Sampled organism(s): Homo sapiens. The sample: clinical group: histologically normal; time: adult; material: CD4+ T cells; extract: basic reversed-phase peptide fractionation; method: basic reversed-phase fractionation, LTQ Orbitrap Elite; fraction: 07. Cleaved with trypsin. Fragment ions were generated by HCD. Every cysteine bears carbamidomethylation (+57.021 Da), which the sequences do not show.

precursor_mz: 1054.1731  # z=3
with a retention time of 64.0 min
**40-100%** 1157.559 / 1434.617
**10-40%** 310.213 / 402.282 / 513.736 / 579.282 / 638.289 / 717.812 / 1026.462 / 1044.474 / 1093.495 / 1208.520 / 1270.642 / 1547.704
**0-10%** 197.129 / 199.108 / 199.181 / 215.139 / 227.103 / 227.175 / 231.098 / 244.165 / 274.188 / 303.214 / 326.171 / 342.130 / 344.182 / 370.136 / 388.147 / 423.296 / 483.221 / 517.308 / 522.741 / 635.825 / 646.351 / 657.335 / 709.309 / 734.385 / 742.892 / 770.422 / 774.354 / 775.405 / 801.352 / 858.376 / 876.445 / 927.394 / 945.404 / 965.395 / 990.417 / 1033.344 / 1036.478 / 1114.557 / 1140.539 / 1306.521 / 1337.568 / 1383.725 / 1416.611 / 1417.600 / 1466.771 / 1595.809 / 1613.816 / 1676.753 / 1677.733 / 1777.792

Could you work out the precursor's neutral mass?
Applying (m/z − 1.00728) × 3 yields 3159.497 Da.

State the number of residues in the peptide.
27 residues in total.

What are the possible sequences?
[Carbamyl]-EQSLHYGSVLLITELPEDGCTEEDVRK
Assignment confidence: firm, 99%

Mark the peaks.
197.129  internal IT-H2O
199.108  internal PE-CO
199.181  internal LL-CO
215.139  internal IT
227.103  internal PE
227.175  internal LL
231.098  internal TE
303.214  y2
326.171  internal ITE-H2O
342.130  internal PED
344.182  internal ITE
370.136  b3-H2O
388.147  b3
402.282  y3
483.221  b4-H2O
513.736  b9-H2O²⁺
517.308  y4
522.741  b9²⁺
579.282  b10²⁺
635.825  b11²⁺
638.289  b5
646.351  y5
717.812  y12²⁺
734.385  b13-NH3²⁺
742.892  b13²⁺
774.354  y13²⁺
801.352  b6
858.376  b7
876.445  y7
927.394  b8-H2O
945.404  b8
1026.462  b9-H2O
1036.478  y8
1044.474  b9
1093.495  y9
1140.539  b10-NH3
1157.559  b10
1208.520  y10
1270.642  b11
1337.568  y11
1383.725  b12
1416.611  y12-H2O
1417.600  y12-NH3
1434.617  y12
1466.771  b13-H2O
1547.704  y13
1595.809  b14-H2O
1613.816  b14
1676.753  y14
1777.792  y15